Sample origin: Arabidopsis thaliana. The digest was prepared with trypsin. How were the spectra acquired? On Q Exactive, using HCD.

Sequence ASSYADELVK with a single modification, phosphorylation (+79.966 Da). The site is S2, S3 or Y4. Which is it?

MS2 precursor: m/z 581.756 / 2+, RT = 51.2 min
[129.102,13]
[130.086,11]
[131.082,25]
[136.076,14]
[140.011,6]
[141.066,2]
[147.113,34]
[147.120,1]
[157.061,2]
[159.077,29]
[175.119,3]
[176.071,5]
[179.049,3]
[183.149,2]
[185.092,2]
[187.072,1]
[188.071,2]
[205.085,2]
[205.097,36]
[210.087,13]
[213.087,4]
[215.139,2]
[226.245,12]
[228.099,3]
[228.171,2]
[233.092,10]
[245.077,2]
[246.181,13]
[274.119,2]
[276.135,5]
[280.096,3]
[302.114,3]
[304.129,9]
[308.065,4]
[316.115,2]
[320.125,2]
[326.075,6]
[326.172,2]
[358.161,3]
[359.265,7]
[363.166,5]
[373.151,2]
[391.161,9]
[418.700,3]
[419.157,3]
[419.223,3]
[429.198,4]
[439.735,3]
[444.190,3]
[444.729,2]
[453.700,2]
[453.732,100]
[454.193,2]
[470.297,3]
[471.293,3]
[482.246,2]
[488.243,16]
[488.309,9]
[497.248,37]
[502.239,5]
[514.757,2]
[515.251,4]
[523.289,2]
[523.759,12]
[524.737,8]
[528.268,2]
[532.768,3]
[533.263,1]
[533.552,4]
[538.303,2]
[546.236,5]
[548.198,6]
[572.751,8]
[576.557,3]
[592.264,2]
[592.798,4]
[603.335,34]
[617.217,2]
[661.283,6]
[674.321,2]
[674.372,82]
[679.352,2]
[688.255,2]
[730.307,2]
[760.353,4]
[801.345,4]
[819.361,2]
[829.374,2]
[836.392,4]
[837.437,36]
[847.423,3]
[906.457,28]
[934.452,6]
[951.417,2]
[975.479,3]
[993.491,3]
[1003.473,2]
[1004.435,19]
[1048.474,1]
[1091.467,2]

Checked against b(2) at 159.077 and y(8) at 1004.435: S3 fits, no fit for S2. The observation of b(3) at 326.075, y(7)²⁺ at 419.223 and y(7) at 837.437 is consistent with S3 and inconsistent with Y4. The peptide is ASS(ph)YADELVK; the site is S3.

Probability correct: 99%
Fragment matches: y(1) 147.113; y(2) 246.181; y(3) 359.265; y(4) 488.309; y(5) 603.335; y(6) 674.372; y(7) 837.437; y(7)²⁺ 419.223; y(8) 1004.435; y(9) 1091.467; y(9)²⁺ 546.236; b(2) 159.077; b(3) 326.075; y(1)-H2O 129.102; y(1)-NH3 130.086; y(2)-H2O 228.171; y(4)-H2O 470.297; y(8)-H3PO4 906.457; y(8)-H3PO4²⁺ 453.732; y(9)-H3PO4 993.491; y(9)-H3PO4²⁺ 497.248; b(2)-H2O 141.066; b(3)-H3PO4 228.099; b(3)-H2O 308.065; b(4)-H3PO4 391.161; a(2) 131.082; parent-H3PO4²⁺ 532.768; parent-H2O²⁺ 572.751; internal-AD 187.072; internal-DE 245.077; internal-ADE 316.115; internal-DEL 358.161; internal-ADEL 429.198; immonium Y 136.076